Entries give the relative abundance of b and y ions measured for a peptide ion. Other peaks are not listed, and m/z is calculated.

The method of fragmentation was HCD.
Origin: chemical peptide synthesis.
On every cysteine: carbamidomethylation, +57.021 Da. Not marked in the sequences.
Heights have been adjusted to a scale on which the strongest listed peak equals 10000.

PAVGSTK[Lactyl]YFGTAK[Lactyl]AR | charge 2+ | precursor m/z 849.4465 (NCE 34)
169.097 : 10000 <b(2)>
175.119 : 6055 <y(1)>
246.156 : 1731 <y(2)>
268.166 : 2260 <b(3)>
325.187 : 1349 <b(4)>
412.219 : 1903 <b(5)>
446.272 : 1285 <y(3)>
618.357 : 722 <y(5)>
675.378 : 4541 <y(6)>
822.447 : 3137 <y(7)>
985.510 : 4199 <y(8)>
1185.626 : 886 <y(9)>
1430.727 : 1586 <y(12)>

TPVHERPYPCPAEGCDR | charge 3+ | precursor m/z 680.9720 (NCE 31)
175.119 : 10000 <y(1)>
199.108 : 1273 <b(2)>
254.103 : 173 <y(4)++>
290.146 : 1581 <y(2)>
298.176 : 608 <b(3)>
402.669 : 533 <y(7)++>
490.751 : 682 <b(8)++>
507.198 : 644 <y(4)>
531.211 : 687 <y(9)++>
539.277 : 116 <b(9)++>
564.278 : 1469 <b(5)>
619.293 : 3901 <b(10)++>
636.241 : 789 <y(5)>
703.338 : 697 <b(12)++>
707.278 : 1575 <y(6)>
720.379 : 250 <b(6)>
739.319 : 672 <y(12)++>
796.370 : 603 <b(14)++>
803.840 : 2715 <y(13)++>
804.331 : 4468 <y(7)>
872.370 : 1537 <y(14)++>
921.904 : 2139 <y(15)++>
964.361 : 385 <y(8)>
970.431 : 404 <y(16)++>
980.495 : 1738 <b(8)>
1061.414 : 129 <y(9)>
1237.578 : 256 <b(10)>
1321.530 : 219 <y(11)>

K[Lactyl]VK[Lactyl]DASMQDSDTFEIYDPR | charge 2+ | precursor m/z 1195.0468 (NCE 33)
175.119 : 1432 <y(1)>
272.172 : 10000 <y(2)>
300.192 : 668 <b(2)>
500.308 : 1033 <b(3)>
615.335 : 927 <b(4)>

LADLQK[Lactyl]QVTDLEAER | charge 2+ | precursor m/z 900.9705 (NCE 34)
175.119 : 3779 <y(1)>
185.128 : 1890 <b(2)>
300.155 : 10000 <b(3)>
304.162 : 901 <y(2)>
375.199 : 3250 <y(3)>
413.239 : 1077 <b(4)>
504.241 : 1763 <y(4)>
541.298 : 855 <b(5)>
617.325 : 5298 <y(5)>
732.352 : 1831 <y(6)>
741.414 : 665 <b(6)>
833.400 : 7817 <y(7)>
932.468 : 7358 <y(8)>
1060.527 : 8608 <y(9)>
1260.643 : 9072 <y(10)>
1388.702 : 3303 <y(11)>
1501.786 : 322 <y(12)>
1616.813 : 505 <y(13)>

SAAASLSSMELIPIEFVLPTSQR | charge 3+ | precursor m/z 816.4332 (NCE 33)
159.076 : 815 <b(2)>
175.119 : 903 <y(1)>
230.114 : 1615 <b(3)>
294.659 : 507 <y(5)++>
301.151 : 657 <b(4)>
303.178 : 178 <y(2)>
351.201 : 176 <y(6)++>
388.183 : 347 <b(5)>
390.210 : 432 <y(3)>
491.257 : 447 <y(4)>
501.267 : 498 <b(6)>
588.299 : 10000 <b(7)>
588.310 : 10000 <y(5)>
643.859 : 573 <y(11)++>
700.401 : 139 <y(12)++>
701.394 : 5620 <y(6)>
800.462 : 2803 <y(7)>
806.371 : 315 <b(9)>
935.414 : 1235 <b(10)>
947.531 : 3523 <y(8)>
1048.498 : 1162 <b(11)>
1076.573 : 3958 <y(9)>
1161.582 : 863 <b(12)>
1189.658 : 926 <y(10)>
1286.710 : 7739 <y(11)>
1399.794 : 284 <y(12)>
1512.878 : 114 <y(13)>

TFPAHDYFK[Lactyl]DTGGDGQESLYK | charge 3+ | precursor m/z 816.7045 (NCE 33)
147.113 : 7617 <y(1)>
249.123 : 3684 <b(2)>
310.176 : 4297 <y(2)>
346.176 : 1072 <b(3)>
423.260 : 2092 <y(3)>
510.292 : 4121 <y(4)>
639.335 : 2771 <y(5)>
669.299 : 1498 <b(6)>
767.393 : 1763 <y(6)>
824.415 : 5635 <y(7)>
832.362 : 2131 <b(7)>
939.442 : 1776 <y(8)>
979.431 : 2542 <b(8)>
996.463 : 7734 <y(9)>
1053.485 : 10000 <y(10)>
1100.495 : 1813 <y(19)++>
1154.532 : 5112 <y(11)>
1269.559 : 6538 <y(12)>
1294.574 : 1696 <b(10)>
1469.675 : 1588 <y(13)>

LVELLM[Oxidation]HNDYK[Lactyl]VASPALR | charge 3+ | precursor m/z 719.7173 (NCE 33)
175.119 : 1360 <y(1)>
213.160 : 2766 <b(2)>
228.650 : 506 <y(4)++>
288.203 : 344 <y(2)>
342.202 : 1366 <b(3)>
359.240 : 168 <y(3)>
455.286 : 540 <b(4)>
456.293 : 3083 <y(4)>
541.271 : 175 <b(9)++>
543.325 : 3833 <y(5)>
614.362 : 10000 <y(6)>
713.430 : 7451 <y(7)>
721.873 : 1602 <y(12)++>
722.861 : 537 <b(11)++>
795.391 : 388 <y(13)++>
851.933 : 378 <y(14)++>
908.475 : 490 <y(15)++>
913.547 : 2698 <y(8)>
966.508 : 331 <b(8)>
972.996 : 1082 <y(16)++>
1076.610 : 775 <y(9)>
1081.535 : 1159 <b(9)>
1191.637 : 812 <y(10)>
1244.598 : 1682 <b(10)>
1305.680 : 1013 <y(11)>
1442.739 : 608 <y(12)>
1444.714 : 750 <b(11)>

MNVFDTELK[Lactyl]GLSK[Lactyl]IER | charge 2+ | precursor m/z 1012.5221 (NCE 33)
175.119 : 2379 <y(1)>
246.091 : 9014 <b(2)>
304.162 : 1093 <y(2)>
345.159 : 3740 <b(3)>
417.246 : 1099 <y(3)>
492.228 : 342 <b(4)>
607.254 : 367 <b(5)>
617.362 : 1018 <y(4)>
704.394 : 2893 <y(5)>
708.302 : 294 <b(6)>
817.478 : 1172 <y(6)>
837.345 : 224 <b(7)>
874.499 : 10000 <y(7)>
950.429 : 148 <b(8)>
1074.615 : 5703 <y(8)>
1150.545 : 269 <b(9)>
1187.699 : 4861 <y(9)>
1316.742 : 2352 <y(10)>
1417.790 : 3159 <y(11)>
1532.817 : 3115 <y(12)>
1679.885 : 2340 <y(13)>
1778.953 : 194 <y(14)>